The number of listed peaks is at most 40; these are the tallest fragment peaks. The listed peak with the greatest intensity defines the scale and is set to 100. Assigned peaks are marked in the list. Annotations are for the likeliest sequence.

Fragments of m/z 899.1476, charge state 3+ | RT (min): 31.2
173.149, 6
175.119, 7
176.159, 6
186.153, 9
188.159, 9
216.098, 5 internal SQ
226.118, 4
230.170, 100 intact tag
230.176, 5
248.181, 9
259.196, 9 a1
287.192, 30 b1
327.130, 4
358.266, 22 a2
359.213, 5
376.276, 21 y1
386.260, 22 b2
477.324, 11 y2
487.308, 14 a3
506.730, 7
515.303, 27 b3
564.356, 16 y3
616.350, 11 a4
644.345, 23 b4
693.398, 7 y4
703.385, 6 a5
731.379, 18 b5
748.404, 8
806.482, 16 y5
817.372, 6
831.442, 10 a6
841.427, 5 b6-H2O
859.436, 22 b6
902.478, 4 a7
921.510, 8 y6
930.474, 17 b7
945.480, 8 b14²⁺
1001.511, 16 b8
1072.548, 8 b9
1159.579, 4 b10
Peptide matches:
1. [TMT6plex]-GVEESQAAASEK[TMT6plex]EDLESTK[TMT6plex] [99%]
Modified residues: a TMT 6/10/11-plex tag on the N-terminus, a TMT 6/10/11-plex tag on K12 and a TMT 6/10/11-plex tag on K19; Formula: C105[13C]12H194N25[15N]3O43; Theoretical neutral mass: 2694.4168 Da; Explained intensity: 84%; Backbone bonds with an ion: 16 of 18; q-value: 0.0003; Protein: GOLD domain-containing protein (Tmed8, A0ABK0M1P8); Precursor neutral mass: 2694.421 Da; Order not fixed by the main ion series: E11-E13

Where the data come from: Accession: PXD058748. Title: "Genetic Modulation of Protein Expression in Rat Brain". The sample originates from Rattus norvegicus. Sample details: material: whole brain. The digestion used trypsin. Setup: Orbitrap Fusion, HCD.